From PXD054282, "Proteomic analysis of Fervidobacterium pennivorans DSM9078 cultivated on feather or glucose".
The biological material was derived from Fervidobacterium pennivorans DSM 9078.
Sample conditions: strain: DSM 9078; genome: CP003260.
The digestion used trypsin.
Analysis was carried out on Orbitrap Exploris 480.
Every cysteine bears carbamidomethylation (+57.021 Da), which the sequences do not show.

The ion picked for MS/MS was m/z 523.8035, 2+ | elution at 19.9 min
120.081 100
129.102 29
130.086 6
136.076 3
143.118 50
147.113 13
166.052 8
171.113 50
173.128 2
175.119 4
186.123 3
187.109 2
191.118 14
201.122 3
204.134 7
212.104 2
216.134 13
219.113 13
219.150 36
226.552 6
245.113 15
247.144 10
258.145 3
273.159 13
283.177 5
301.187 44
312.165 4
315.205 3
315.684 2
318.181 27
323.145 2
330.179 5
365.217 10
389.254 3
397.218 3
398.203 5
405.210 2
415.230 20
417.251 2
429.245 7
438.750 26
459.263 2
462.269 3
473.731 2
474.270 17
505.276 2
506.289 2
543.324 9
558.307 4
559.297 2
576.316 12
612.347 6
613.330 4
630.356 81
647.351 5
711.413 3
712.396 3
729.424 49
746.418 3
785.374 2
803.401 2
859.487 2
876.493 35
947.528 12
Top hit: VAFVSKNPGK - confident
Calculated mass: 1045.5920 Da
Bond coverage: 9 of 9
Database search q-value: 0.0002
Protein match: Probable GTP-binding protein EngB (engB, H9UA13)
Position in protein: 52-61
Taxon: Fervidobacterium pennivorans
Neutral mass: 1045.592 Da
Residues whose order the peaks leave open: none
Fragment ions:
120.081 immonium F
129.102 y1-H2O
130.086 y1-NH3
143.118 a2
147.113 y1
171.113 b2
186.123 y2-H2O
187.109 y2-NH3
191.118 internal AF-CO
204.134 y2
212.104 internal NP
216.134 internal SK
219.113 internal AF
219.150 internal FV-CO
247.144 internal FV
283.177 y3-H2O
301.187 y3
312.165 internal SKN-H2O
315.205 internal VSK
315.684 y6++
318.181 b3
330.179 internal SKN
365.217 y7++
389.254 a4
397.218 y4-H2O
398.203 y4-NH3
405.210 internal AFVS
415.230 y4
417.251 b4
429.245 internal VSKN
438.750 y8++
462.269 internal FVSK
474.270 y9++
543.324 y5
612.347 y6-H2O
613.330 y6-NH3
630.356 y6
711.413 y7-H2O
712.396 y7-NH3
729.424 y7
746.418 b7
876.493 y8
947.528 y9